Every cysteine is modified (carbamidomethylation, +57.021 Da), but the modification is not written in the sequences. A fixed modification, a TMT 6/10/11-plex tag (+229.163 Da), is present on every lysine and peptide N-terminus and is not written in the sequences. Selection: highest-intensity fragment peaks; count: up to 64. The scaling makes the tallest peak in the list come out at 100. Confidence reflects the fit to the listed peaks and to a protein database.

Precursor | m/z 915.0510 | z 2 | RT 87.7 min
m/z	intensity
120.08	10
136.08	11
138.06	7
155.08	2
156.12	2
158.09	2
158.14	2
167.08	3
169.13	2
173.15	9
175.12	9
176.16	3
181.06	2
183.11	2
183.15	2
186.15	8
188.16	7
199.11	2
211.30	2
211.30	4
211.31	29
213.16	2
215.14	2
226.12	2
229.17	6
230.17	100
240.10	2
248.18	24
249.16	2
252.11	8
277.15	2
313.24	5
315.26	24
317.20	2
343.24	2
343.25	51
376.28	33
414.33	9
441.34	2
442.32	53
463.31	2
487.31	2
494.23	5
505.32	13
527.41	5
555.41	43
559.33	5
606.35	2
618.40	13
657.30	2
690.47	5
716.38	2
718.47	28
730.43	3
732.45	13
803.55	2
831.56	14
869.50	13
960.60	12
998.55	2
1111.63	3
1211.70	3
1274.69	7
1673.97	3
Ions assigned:
mz,ion
376.28,y(1) +K
505.32,y(2) +E
618.40,y(3) +L
732.45,y(4) +N
869.50,y(5) +H
998.55,y(6) +E
1111.63,y(7) +L
1274.69,y(8) +Y
343.25,b(1) +L
442.32,b(2) +V
555.41,b(3) +L
718.47,b(4) +Y
831.56,b(5) +L
960.60,b(6) +E
1211.70,b(8) +HN
606.35,b(8)(2+)
487.31,y(2)-H2O
315.26,a(1)
414.33,a(2)
527.41,a(3)
690.47,a(4)
803.55,a(5)
213.16,internal-VL
249.16,internal-LY-CO
252.11,internal-HN
277.15,internal-LY
494.23,internal-LEHN
136.08,Y immonium
230.17,tag ion
Candidate peptides: {"LVLYLEHNLEK": "99%"}
Modified residues: only the fixed ones; Molecular formula: C80[13C]8H143N17[15N]2O22; Matched intensity: 74%; Species: Mus musculus; Observed mass: 1828.087 Da; Order not shown by the fragments: none

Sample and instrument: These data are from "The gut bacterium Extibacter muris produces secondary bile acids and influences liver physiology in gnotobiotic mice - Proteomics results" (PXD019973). Sample organism: Mus musculus. Sample details: material: liver. The peptides result from digestion with trypsin. Source instrument: Q Exactive HF.